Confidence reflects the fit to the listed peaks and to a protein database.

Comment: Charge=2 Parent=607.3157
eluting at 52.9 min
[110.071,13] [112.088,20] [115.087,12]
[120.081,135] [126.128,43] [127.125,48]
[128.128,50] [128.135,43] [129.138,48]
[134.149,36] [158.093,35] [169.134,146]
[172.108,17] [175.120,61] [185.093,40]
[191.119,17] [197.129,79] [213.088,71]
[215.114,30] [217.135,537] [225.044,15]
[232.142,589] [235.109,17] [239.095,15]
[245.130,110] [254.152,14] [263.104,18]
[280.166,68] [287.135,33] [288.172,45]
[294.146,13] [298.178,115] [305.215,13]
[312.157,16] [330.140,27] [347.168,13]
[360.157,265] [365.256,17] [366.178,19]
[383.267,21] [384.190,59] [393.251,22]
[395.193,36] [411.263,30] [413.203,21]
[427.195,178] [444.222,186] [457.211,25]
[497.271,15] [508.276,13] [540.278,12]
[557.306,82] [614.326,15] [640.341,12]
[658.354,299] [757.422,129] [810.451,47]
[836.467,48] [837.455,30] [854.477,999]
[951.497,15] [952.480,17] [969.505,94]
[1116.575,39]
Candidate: PFDPVTLPDGR
Reliability: 0.99
Other contenders: none
Modified residues: none; Chemical formula: C55H84N14O17; Theoretical neutral mass: 1212.6139 Da; Precursor mass error: +2.4 ppm; Share of listed intensity explained: 86%; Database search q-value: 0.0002; Taxon: Mus musculus; Precursor neutral mass: 1212.617 Da; Cleavage: one end was not made by the enzyme
Assigned peaks:
112.09 immonium R-NH3
120.08 immonium F
158.09 y1-NH3
169.13 internal PV-CO
175.12 y1
185.09 internal DP-CO
197.13 internal PV
213.09 internal DP
215.11 y2-NH3
217.14 a2
232.14 y2
235.11 internal FD-CO
245.13 b2
263.10 internal FD
280.17 internal PVT-H2O
298.18 internal PVT
312.16 internal DPV
330.14 y3-NH3
347.17 y3
360.16 b3
411.26 internal PVTL
413.20 internal DPVT
427.20 y4-NH3
444.22 y4
457.21 b4
540.28 y5-NH3
557.31 y5
640.34 y6-H2O
658.35 y6
757.42 y7
836.47 y8-H2O
837.46 y8-NH3
854.48 y8
951.50 y9-H2O
952.48 y9-NH3
969.51 y9
1116.58 y10

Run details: Sample organism: Mus musculus. Sample conditions: material: medial prefrontal cortex. Proteins were cut into peptides with trypsin. Instrument of acquisition: Orbitrap Fusion Lumos.